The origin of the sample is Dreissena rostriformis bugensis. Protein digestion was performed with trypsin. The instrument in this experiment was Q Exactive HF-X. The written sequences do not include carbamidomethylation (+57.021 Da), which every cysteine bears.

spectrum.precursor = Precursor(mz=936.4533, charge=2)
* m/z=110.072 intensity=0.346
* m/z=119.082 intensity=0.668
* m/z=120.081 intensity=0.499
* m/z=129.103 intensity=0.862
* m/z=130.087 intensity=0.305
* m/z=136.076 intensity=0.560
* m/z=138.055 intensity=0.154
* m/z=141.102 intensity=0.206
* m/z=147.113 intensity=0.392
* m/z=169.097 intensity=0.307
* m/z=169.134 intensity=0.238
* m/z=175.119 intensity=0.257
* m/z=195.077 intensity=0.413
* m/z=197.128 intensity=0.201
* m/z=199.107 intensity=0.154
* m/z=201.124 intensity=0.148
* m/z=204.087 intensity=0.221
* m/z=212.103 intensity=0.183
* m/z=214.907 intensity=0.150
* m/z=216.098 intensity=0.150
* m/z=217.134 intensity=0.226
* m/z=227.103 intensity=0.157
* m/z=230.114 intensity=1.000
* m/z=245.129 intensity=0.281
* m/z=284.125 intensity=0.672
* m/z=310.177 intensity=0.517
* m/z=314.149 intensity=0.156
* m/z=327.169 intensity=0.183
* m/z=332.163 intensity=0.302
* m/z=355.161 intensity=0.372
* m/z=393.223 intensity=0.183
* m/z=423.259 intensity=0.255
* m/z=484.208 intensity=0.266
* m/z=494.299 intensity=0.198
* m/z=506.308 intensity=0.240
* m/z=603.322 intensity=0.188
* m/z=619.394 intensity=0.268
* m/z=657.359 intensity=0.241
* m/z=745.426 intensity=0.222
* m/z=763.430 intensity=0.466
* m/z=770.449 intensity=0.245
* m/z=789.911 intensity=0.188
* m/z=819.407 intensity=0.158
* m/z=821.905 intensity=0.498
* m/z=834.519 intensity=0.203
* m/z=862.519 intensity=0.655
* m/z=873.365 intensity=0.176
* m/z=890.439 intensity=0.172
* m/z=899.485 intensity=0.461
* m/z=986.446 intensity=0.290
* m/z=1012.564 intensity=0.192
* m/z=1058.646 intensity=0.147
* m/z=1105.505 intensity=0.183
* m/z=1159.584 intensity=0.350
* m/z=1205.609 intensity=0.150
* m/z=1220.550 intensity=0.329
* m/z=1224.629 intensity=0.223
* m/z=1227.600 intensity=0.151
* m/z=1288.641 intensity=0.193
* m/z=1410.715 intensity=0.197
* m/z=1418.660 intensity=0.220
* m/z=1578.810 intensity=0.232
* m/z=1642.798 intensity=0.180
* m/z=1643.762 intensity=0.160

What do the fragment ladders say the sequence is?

The neutral mass is 1870.892 Da for the 2+ precursor at m/z 936.4533.

y-ion series, C-terminus onward, starting at 19.018 (water plus a proton):
y1 147.113: +128.095 = K
y2 310.177: +163.064 = Y
y3 423.259: +113.082 = L/I
y4 494.299: +71.040 = A
y5 657.359: +163.060 = Y
y6 770.449: +113.090 = L/I
y7 899.485: +129.036 = E
y8 1012.564: +113.079 = L/I
y9 1159.584: +147.020 = M(+15.99)
y10 1288.641: +129.057 = E
y ion 1642.798: +354.157 = residues not identified by this step
How far from the last y ion to MH+? 229.10 = possibly Q + T

From a start of one proton (1.007), the b ions read from the N-terminal end:
b2 230.114: +229.107 = possibly Q + T
b3 327.169: +97.055 = P

b 327.169 plus y 1288.641 differs from the neutral mass plus two protons by 257.10 = possibly A + W, or C(+57.02) + P, or E + Q

Result: <229.107>P<257.10>EM[Oxidation]LELYALYK, incomplete where a mass is shown. L is written for L/I.

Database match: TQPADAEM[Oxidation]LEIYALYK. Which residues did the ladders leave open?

- TQ: calculated 229.106, observed 229.107
- ADA: calculated 257.101, observed 257.10
Its calculated mass is 1870.902 Da, and the precursor gives 1870.892.

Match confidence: secure
Annotated peaks: 147.113: y1, 310.177: y2, 423.259: y3, 494.299: y4, 657.359: y5, 770.449: y6, 899.485: y7, 1012.564: y8, 1159.584: y9, 1288.641: y10, 1642.798: y14, 821.905: y14++, 230.114: b2, 327.169: b3, 129.103: y1-H2O, 130.087: y1-NH3, 1410.715: y12-CH4SO, 1578.810: y14-CH4SO, 212.103: b2-H2O, 284.125: int(PAD), 355.161: int(PADA), 136.076: imm(Y)